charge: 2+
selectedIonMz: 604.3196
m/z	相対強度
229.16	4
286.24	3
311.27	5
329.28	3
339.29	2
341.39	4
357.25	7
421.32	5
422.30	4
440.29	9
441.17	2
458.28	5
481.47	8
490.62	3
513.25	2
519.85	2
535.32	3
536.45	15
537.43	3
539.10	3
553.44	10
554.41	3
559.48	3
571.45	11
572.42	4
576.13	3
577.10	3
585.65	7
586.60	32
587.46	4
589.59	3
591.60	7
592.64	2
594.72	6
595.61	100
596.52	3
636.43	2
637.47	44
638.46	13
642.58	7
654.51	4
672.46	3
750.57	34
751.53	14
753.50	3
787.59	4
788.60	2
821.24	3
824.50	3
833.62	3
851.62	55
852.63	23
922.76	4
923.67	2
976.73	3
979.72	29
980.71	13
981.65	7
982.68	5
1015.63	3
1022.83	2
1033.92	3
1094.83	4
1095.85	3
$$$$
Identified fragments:
421.32,y_3
536.45,y_4
637.47,y_5
750.57,y_6
851.62,y_7
979.72,y_9
229.16,b_2
286.24,b_3
357.25,b_4
458.28,b_5
571.45,b_6
672.46,b_7
787.59,b_8
833.62,y_7-H2O
339.29,b_4-H2O
440.29,b_5-H2O
553.44,b_6-H2O
654.51,b_7-H2O
1015.63,b_10-H2O
329.28,a_4
595.61,p-H2O²⁺
441.17,b_5-H2O M+1
537.43,y_4 M+1
554.41,b_6-H2O M+1
572.42,b_6 M+1
638.46,y_5 M+1
751.53,y_6 M+1
788.60,b_8 M+1
852.63,y_7 M+1
980.71,y_9 M+1
Call: LDGATLTDFVR (firm, 99%)
PTMs: none; Share of listed intensity explained: 73%; Bond coverage: 7 of 10; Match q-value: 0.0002; Observed mass: 1206.625 Da; Stretches of unproven order: L1-D2, F9-R11

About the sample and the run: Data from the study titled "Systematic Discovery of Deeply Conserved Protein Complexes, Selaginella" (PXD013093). Source organism: Selaginella moellendorffii. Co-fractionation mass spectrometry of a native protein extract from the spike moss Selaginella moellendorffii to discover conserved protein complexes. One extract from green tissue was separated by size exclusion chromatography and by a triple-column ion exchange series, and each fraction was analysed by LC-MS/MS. Sample details: run type: fraction series; material: green tissue; extract: native protein extract, size exclusion chromatography; fraction: SEC fraction 05. Digestion: trypsin. MS instrument: Orbitrap Fusion Lumos. Low-resolution MS/MS; allow 0.5 m/z on fragment masses.